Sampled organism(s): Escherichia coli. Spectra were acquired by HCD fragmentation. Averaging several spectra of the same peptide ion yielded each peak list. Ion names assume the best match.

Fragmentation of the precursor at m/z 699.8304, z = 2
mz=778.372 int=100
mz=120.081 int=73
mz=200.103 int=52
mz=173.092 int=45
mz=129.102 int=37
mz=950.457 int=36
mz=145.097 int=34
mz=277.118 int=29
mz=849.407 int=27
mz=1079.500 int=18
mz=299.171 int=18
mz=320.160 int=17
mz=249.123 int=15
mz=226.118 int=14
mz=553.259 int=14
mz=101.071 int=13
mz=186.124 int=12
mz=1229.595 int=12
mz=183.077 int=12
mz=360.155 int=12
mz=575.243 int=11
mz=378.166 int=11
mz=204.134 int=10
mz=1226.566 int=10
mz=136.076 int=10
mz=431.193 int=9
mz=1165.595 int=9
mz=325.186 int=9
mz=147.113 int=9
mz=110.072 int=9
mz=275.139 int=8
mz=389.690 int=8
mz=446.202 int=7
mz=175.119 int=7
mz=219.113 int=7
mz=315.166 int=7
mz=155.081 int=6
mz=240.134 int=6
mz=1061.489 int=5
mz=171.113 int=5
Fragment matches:
y1 +K	147.113
y2 +G	204.134
y4 +Y(cam)E	553.259
y6 +PQ	778.372
y6(2+)	389.690
y7 +A	849.407
y8 +T	950.457
y9 +E	1079.500
y10 +F	1226.566
b2 +TA	173.092
b3 +F	320.160
y1-H2O	129.102
y2-H2O	186.124
y3-H2O	315.166
y9-H2O	1061.489
b2-H2O	155.081
b4-H2O	431.193
a2	145.097
int AF	219.113
int PQ	226.118
int FE-CO	249.123
int FE	277.118
int FET-H2O	360.155
int FET	378.166
int PQY(cam)	446.202
int PQY(cam)E	575.243
imm Q	101.071
imm F	120.081
imm Y	136.076
Sequence: TAFETAPQY(cam)EGK
Assignment confidence: secure
Backbone bonds with an ion: 8 of 11 | Source protein: Ketol-acid reductoisomerase (NADP(+)) (ilvC, P05793) | Order taken from the database: T1-A2, P7-Q8, Y9-E10